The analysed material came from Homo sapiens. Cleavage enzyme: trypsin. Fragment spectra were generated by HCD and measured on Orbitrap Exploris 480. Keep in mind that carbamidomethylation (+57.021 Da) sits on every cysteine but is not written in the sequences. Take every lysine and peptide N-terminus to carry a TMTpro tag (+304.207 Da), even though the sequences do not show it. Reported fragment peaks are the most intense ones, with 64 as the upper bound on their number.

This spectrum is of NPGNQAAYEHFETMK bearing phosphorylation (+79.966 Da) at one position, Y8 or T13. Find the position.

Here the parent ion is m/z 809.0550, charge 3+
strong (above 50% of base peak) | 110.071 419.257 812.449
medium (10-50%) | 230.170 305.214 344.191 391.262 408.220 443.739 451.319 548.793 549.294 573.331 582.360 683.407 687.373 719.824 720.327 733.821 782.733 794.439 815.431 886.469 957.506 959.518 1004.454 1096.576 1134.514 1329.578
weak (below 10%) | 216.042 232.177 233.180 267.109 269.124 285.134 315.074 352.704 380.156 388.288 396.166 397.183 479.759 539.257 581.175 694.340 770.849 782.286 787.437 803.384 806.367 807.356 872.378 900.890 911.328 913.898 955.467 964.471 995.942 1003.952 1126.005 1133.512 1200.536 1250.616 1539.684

It is on Y8, making the peptide NPGNQAAY[Phospho]EHFETMK. Judged by y3 at 683.407, y4 at 812.449 and y5 at 959.518, the fit is to Y8 and not to T13.

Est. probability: 0.99
Fragment ions: 110.071 -> imm. H, 216.042 -> imm. Y(ph), 267.109 -> internal EH, 269.124 -> internal PGN, 285.134 -> internal HF, 305.214 -> cleaved tag, 315.074 -> internal AY[Phospho], 391.262 -> a1, 397.183 -> internal PGNQ, 419.257 -> b1, 451.319 -> y1, 539.257 -> internal PGNQAA, 548.793 -> y6²⁺, 549.294 -> y6²⁺ 13C, 573.331 -> b3, 581.175 -> internal AY[Phospho]EH, 582.360 -> y2, 683.407 -> y3, 687.373 -> b4, 733.821 -> b10²⁺, 787.437 -> a5, 794.439 -> y4-H2O, 803.384 -> p-NH3³⁺, 807.356 -> b11²⁺, 812.449 -> y4, 815.431 -> b5, 886.469 -> b6, 957.506 -> b7, 959.518 -> y5, 1003.952 -> y14²⁺, 1096.576 -> y6, 1200.536 -> b8, 1329.578 -> b9, 1539.684 -> y9